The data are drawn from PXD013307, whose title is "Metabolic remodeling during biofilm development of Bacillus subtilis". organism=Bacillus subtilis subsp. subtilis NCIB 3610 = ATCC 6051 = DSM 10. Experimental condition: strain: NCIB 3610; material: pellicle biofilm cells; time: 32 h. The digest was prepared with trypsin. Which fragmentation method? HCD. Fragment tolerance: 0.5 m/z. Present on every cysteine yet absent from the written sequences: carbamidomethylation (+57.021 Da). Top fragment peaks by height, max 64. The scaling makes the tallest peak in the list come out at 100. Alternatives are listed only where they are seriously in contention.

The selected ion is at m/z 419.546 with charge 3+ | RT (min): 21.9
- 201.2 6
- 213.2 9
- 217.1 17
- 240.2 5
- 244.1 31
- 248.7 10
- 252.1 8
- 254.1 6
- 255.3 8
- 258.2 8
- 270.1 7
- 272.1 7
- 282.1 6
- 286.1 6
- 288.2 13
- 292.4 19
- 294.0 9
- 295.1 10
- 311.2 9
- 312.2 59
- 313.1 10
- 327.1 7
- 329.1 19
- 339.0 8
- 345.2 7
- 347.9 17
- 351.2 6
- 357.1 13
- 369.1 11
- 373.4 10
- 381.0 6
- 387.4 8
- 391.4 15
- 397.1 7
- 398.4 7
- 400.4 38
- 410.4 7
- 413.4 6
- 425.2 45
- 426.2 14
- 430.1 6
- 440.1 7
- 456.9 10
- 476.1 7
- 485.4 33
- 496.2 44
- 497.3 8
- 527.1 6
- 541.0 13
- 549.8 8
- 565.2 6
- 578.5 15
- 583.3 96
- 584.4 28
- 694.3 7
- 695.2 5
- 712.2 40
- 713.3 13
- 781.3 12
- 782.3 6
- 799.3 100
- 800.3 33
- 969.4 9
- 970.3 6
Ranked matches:
1) TGEGLSESAIHR, probability 0.99
Mods: none | Chemical formula: C51H85N17O20 | Calculated monoisotopic mass: 1255.6157 Da | Backbone bonds with an ion: 10 of 11 | Neutral mass: 1255.616 Da
Fragment matches: {"312.2": "y2", "425.2": "y3", "213.2": "y3++", "496.2": "y4", "248.7": "y4++", "583.3": "y5", "292.4": "y5++", "712.2": "y6", "357.1": "y6++", "799.3": "y7", "400.4": "y7++", "456.9": "y8++", "969.4": "y9", "485.4": "y9++", "549.8": "y10++", "578.5": "y11++", "288.2": "b3", "345.2": "b4", "295.1": "y2-NH3", "565.2": "y5-H2O", "694.3": "y6-H2O", "347.9": "y6-H2O++", "391.4": "y7-H2O++", "270.1": "b3-H2O", "327.1": "b4-H2O", "440.1": "b5-H2O", "426.2": "y3 iso1", "497.3": "y4 iso1", "584.4": "y5 iso1", "713.3": "y6 iso1", "800.3": "y7 iso1", "970.3": "y9 iso1"}